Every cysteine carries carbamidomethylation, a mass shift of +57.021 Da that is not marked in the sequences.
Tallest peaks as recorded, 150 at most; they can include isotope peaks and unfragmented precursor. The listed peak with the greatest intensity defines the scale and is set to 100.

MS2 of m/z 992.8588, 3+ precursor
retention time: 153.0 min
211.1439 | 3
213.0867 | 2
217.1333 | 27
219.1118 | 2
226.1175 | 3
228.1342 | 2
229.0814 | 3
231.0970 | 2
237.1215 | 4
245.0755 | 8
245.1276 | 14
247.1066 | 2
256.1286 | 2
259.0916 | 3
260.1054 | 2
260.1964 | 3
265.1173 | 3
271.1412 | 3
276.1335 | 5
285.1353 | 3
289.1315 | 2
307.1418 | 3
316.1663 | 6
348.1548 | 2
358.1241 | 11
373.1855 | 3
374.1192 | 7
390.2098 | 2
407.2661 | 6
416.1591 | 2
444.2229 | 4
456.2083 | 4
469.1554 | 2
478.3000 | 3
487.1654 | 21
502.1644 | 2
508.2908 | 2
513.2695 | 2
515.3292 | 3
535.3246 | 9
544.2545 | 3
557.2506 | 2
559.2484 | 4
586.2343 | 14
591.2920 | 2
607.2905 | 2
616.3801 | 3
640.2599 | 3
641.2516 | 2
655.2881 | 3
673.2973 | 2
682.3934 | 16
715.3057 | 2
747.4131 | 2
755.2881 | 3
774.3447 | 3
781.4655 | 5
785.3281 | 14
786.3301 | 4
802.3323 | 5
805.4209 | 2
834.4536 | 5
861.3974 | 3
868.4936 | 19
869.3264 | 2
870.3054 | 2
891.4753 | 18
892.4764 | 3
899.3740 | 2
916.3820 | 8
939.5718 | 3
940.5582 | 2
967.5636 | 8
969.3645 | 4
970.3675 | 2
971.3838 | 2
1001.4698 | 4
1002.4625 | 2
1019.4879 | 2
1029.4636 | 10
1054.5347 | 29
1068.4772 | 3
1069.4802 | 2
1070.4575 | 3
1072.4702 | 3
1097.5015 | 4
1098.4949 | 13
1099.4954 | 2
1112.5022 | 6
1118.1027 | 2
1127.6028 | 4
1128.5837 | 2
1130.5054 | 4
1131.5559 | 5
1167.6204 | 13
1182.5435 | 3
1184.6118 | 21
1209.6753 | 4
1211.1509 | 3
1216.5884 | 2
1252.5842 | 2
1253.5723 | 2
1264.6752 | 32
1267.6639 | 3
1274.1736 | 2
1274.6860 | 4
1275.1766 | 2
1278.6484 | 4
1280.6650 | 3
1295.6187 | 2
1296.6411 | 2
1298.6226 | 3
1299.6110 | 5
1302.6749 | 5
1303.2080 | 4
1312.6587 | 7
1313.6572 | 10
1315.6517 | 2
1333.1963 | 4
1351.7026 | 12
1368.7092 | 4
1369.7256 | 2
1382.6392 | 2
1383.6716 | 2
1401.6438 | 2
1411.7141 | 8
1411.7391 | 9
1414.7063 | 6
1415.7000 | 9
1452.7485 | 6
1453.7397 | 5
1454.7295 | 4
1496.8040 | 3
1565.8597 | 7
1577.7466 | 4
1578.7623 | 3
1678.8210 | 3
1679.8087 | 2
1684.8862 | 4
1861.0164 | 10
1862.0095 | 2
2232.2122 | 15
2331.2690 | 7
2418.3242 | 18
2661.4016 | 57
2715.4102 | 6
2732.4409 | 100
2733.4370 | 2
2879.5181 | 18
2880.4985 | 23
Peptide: PFAGGESVSQRPVVITSPIYGSMTGIIGR, 99%
Modified residues: none; Chemical formula: C132H214N36O40S; Calculated mass: 2975.5539 Da; Mass error: +0.2 ppm; Explained intensity: 53%; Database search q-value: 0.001; Protein's organism: Schistosoma mansoni
Interpreted peaks: [(211.1439, "PI internal"), (217.1333, "a2"), (219.1118, "FA internal"), (245.1276, "b2"), (276.1335, "FAG internal"), (316.1663, "b3"), (373.1855, "b4"), (515.3292, "y5"), (559.2484, "b6"), (607.2905, "b12++"), (616.3801, "y6"), (747.4131, "y7"), (834.4536, "y8"), (891.4753, "y9"), (892.4764, "y9 isotope"), (1054.5347, "y10"), (1167.6204, "y11"), (1209.6753, "y23++"), (1264.6752, "y12"), (1274.1736, "y24++"), (1274.6860, "y24++ isotope"), (1275.1766, "y24++ 2nd isotope"), (1295.6187, "b13-NH3"), (1302.6749, "y25++"), (1312.6587, "b13"), (1313.6572, "b13 isotope"), (1351.7026, "y13"), (1411.7391, "b14"), (1452.7485, "y14"), (1453.7397, "y14 isotope"), (1565.8597, "y15"), (1861.0164, "y18"), (1862.0095, "y18 isotope"), (2232.2122, "y21"), (2331.2690, "y22"), (2418.3242, "y23"), (2661.4016, "y26"), (2715.4102, "y27-NH3"), (2732.4409, "y27"), (2733.4370, "y27 isotope"), (2879.5181, "y28"), (2880.4985, "y28 isotope")]

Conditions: Sample source (organism): Schistosoma mansoni. Sample details: material: male head; time: adult, 45 days after mouse infection; sex: male. The proteins underwent trypsin digestion.